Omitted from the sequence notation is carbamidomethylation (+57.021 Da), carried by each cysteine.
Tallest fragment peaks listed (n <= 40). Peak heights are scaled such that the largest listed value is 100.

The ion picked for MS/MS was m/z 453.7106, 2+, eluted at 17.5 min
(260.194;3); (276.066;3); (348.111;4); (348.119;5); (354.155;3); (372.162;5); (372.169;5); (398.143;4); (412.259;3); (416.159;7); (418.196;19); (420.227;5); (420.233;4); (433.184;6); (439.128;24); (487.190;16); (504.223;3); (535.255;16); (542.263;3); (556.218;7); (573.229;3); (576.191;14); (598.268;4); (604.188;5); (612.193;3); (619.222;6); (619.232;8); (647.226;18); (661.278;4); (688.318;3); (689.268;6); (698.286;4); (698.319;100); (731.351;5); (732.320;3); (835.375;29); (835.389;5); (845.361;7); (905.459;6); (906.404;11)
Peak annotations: 260.194 y2, 420.227 y3, 535.255 y4, 698.319 y5, 835.375 y6, 418.196 y6++, 372.169 b3, 487.190 b4, 647.226 b5, 354.155 b3-H2O, 619.232 a5, 276.066 int DC, 416.159 int HYD, 439.128 int YDC, 576.191 int HYDC
What it could be:
#1 AHYDCIK (confident)
Molecular formula: C39H59N11O12S
Theoretical neutral mass: 905.4065 Da
Error: +0.1 ppm
Explained intensity: 70%
Bond coverage: 5 of 6
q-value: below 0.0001

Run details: Source organism: Chryseobacterium nematophagum. The study asks how Rhs toxin complexes (RtnA, RtnB, RtnC) of Chryseobacterium nematophagum are secreted and whether secretion depends on the type IX secretion system. Culture supernatant proteins (secretomes) from wild type and a T9SS mutant were compared by label-free proteomics, three replicates each. Sample details: material: culture supernatant (secreted proteins); time: overnight culture; extract: TCA precipitation. Digestion enzyme: trypsin. Acquisition was done on timsTOF HT.